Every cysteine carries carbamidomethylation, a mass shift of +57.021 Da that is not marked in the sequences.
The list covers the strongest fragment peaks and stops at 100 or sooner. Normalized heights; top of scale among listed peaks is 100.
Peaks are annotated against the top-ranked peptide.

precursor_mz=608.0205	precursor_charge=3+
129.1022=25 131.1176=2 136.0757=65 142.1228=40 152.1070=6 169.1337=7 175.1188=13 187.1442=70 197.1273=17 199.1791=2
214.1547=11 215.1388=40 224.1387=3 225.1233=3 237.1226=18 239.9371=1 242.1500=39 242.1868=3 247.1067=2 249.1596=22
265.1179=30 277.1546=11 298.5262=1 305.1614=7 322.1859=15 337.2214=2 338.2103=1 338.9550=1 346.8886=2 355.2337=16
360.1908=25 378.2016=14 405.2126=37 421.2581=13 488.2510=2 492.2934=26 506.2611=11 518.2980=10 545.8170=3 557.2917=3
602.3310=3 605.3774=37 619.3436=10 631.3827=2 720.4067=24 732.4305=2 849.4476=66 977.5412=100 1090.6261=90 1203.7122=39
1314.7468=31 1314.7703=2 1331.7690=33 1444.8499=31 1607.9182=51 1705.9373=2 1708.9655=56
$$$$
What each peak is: 136.0757 is imm. Y, 175.1188 is y1, 187.1442 is a2, 197.1273 is b2-H2O, 214.1547 is LQ-CO internal, 215.1388 is b2, 237.1226 is TY-CO internal, 242.1500 is LQ internal, 242.1868 is IK internal, 247.1067 is TY-H2O internal, 249.1596 is YL-CO internal, 265.1179 is TY internal, 277.1546 is YL internal, 305.1614 is y2-NH3, 322.1859 is y2, 355.2337 is LQI internal, 360.1908 is b3-H2O, 378.2016 is b3, 405.2126 is YLQ internal, 421.2581 is y3, 492.2934 is y4, 506.2611 is TYLQ internal, 518.2980 is YLQI internal, 545.8170 is y9++, 605.3774 is y5, 619.3436 is b5, 720.4067 is y6, 732.4305 is b6, 849.4476 is y7, 977.5412 is y8, 1090.6261 is y9, 1203.7122 is y10, 1314.7468 is y11-NH3, 1331.7690 is y11, 1444.8499 is y12, 1607.9182 is y13, 1708.9655 is y14
Top candidate: ITYLQIIKEDLAVFR, 99%
Elemental formula: C86H140N20O23 | Precursor error: -0.2 ppm | Intensity explained: 91% | Protein: Putative FAD/NAD(P)-binding oxidoreductase (NVIE_007970, A0A060HP89) | Residues: 9-23 | Taxon: Nitrososphaera viennensis | Stretches of unproven order: none

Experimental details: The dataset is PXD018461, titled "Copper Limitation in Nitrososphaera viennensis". Sample origin: Nitrososphaera viennensis EN76. The sample: strain: EN76; material: cells; treatment: copper limitation (TETA chelator); time: 13 days; extract: TRIzol protein extract. Digestion protease: trypsin. Spectra from Q Exactive Plus. Charge deconvolution was applied to those fragments whose charge was readable.